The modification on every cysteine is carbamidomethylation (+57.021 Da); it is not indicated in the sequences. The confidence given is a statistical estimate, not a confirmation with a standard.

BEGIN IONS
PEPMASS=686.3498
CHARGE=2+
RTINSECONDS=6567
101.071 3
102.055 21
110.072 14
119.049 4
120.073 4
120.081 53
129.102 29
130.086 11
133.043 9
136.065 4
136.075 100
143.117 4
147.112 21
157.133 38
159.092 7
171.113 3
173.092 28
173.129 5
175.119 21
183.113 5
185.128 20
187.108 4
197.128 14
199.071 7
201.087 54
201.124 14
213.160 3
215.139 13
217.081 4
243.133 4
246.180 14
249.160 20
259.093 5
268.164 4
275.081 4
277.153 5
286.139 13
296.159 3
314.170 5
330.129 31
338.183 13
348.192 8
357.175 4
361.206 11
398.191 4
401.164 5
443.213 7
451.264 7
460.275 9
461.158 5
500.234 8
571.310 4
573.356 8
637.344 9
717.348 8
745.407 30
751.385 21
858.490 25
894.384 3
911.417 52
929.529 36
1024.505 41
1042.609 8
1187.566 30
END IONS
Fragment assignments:
* 133.04 = imm C(cam)
* 136.08 = imm Y
* 157.13 = a2
* 159.09 = imm W
* 175.12 = y1
* 185.13 = b2
* 338.18 = y2
* 348.19 = b3
* 451.26 = y3
* 461.16 = internal-CNW
* 637.34 = y4
* 751.39 = y5
* 894.38 = y6-NH3
* 911.42 = y6
* 1024.51 = y7
* 1187.57 = y8
Proposed peptides:
- ALYLCNWIYR (near certain, 99%)
Modified residues: only the fixed ones
Molecular formula: C65H94N16O15S
Precursor mass error: +3.3 ppm
Intensity explained: 39%
Cleavages seen: 8 of 9
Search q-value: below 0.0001
Source protein: ER lumen protein-retaining receptor (MEDL_31419, A0A8S3SLK5)
Location: 138-147
Observed mass: 1370.685 Da
Residues the ladder does not order: A1-L2
Likely also present: AEEIALGDIVDVK, charge 2, m/z 686.37; its peaks: y1 147.11, b2 201.09, y2 246.18, b3 330.13, y3 361.21, b4 443.21, y4 460.28, y5 573.36, y7 745.41, y8 858.49, y9 929.53, y10 1042.61

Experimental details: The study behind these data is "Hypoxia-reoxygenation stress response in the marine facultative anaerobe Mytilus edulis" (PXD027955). Sample from Mytilus edulis. Sample details: material: digestive gland mitochondria; extract: phosphoprotein enrichment; treatment: normoxic control. Cleavage enzyme: trypsin. Mass spectrometer used: Q Exactive.